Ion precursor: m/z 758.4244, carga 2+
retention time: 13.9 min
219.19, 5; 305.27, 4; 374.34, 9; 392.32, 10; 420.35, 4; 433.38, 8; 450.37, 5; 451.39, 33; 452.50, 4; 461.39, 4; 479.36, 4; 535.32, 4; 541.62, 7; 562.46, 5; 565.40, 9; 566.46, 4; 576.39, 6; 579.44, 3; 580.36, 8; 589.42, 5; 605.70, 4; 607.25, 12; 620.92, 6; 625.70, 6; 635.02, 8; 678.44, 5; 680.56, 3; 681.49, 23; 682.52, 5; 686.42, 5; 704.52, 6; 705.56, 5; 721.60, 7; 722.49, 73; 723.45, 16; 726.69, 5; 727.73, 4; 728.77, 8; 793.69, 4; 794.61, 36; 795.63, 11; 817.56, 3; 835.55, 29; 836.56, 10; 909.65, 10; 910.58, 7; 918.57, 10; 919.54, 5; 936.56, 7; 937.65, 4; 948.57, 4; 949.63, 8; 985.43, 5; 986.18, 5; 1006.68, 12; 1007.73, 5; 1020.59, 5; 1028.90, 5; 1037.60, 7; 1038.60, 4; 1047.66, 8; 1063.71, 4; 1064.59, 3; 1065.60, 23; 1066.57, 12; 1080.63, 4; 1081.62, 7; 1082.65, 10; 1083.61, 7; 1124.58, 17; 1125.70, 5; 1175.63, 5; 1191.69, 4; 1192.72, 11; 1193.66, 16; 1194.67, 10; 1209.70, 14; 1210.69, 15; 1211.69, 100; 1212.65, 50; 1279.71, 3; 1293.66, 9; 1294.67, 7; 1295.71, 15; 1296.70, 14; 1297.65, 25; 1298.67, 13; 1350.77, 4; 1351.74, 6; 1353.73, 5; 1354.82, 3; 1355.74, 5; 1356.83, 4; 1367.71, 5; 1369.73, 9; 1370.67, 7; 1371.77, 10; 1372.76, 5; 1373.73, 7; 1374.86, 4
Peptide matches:
1) (itraq8)-SSQDITEK(itraq8), 0.99
Modified residues: an iTRAQ 8-plex tag on the N-terminus and an iTRAQ 8-plex tag on K8
Mass error: -3.9 ppm
Intensity explained: 39%
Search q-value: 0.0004
Precursor neutral mass: 1514.834 Da
Assigned peaks:
b1: 392.32
y1-18: 433.38
y1 or a2: 451.39
b2-18: 461.39
b2: 479.36
y2-18: 562.46
a3: 579.44
y2: 580.36
b3-18: 589.42
y3: 681.49
y3 13C: 682.52
b4-18: 704.52
b4: 722.49
b4 13C: 723.45
y4: 794.61
y4 13C: 795.63
b5-18: 817.56
b5: 835.55
b5 13C: 836.56
y5: 909.65
y5 13C: 910.58
b6-18: 918.57
b6: 936.56
b6 13C: 937.65
y6-17: 1020.59
b7-18: 1047.66
b7: 1065.60
b7 13C: 1066.57
y7: 1124.58
y7 13C: 1125.70

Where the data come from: This one is from Rattus rattus. Proteins were subjected to digestion with trypsin. Mass spectrometer LTQ Orbitrap Velos, fragmentation CID. Fragment m/z values are accurate only to about 0.5.